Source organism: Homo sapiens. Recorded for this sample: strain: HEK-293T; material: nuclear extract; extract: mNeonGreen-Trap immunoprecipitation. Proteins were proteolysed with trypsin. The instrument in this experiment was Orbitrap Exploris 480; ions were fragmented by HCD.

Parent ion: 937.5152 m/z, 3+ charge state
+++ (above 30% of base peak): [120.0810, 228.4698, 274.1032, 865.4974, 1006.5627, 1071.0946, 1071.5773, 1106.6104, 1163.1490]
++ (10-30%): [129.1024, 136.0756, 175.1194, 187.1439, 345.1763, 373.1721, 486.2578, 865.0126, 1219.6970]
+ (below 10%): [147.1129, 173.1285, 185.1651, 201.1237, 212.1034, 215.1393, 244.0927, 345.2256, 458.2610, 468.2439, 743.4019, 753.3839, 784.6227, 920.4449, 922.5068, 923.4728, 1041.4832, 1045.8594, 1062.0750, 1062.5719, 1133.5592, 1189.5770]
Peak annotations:
- 120.0810: imm F
- 173.1285: int. SL-CO
- 175.1194: y1
- 201.1237: int. SL
- 274.1032: b3
- 345.1763: a4
- 345.2256: y3
- 373.1721: b4
- 458.2610: a5
- 468.2439: b5-H2O
- 486.2578: b5
- 865.0126: y15++
- 922.5068: y16++
- 1006.5627: y18++
- 1062.0750: y19-H2O++
- 1062.5719: y19-NH3++
- 1071.0946: y19++
- 1106.6104: y20++
- 1163.1490: y21++
- 1219.6970: y22++
Putative peptide: TGDVLLAEPADFESLLLSRPVLEGLR - 0.90
PTMs: none
Formula: C126H208N32O40
Calculated monoisotopic mass: 2809.5226 Da
Error: +0.4 ppm
Bond coverage: 10 of 25
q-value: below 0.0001
Source protein: Probable ATP-dependent RNA helicase DDX20 (DDX20, Q9UHI6)
Location: 53-78
Organism: Homo sapiens
Precursor neutral mass: 2809.524 Da
Stretches of unproven order: T1-D3, P9-A10, F12-E23, G24-L25